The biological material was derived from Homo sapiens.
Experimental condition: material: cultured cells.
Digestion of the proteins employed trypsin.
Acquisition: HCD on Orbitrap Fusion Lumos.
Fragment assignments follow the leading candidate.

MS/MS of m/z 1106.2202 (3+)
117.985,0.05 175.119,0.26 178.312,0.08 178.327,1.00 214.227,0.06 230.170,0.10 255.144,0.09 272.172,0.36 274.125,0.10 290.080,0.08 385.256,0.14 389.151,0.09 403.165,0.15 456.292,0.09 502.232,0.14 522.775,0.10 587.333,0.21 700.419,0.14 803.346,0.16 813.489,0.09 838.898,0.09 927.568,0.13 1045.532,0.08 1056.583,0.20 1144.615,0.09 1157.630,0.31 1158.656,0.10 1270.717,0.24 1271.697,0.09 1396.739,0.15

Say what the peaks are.
  175.119 y1 +R
  272.172 y2 +P
  385.256 y3 +L
  456.292 y4 +A
  587.333 y5 +M
  700.419 y6 +L
  1056.583 y9 +ENL
  1157.630 y10 +T
  1270.717 y11 +L
  274.125 b2 +LC[+57.0215]
  403.165 b3 +E
  502.232 b4 +V
  255.144 y2-NH3
  290.080 int C[+57.0215]E
  389.151 int C[+57.0215]EV

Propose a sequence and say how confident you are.
LC[+57.0215]EVTEAIGDC[+57.0215]ENLSELILTENLLMALPR
ID confidence: high

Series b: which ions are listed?
b2, b3 and b4.

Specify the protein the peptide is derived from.
Protein scribble homolog (SCRIB, Q14160), residues 278 to 306.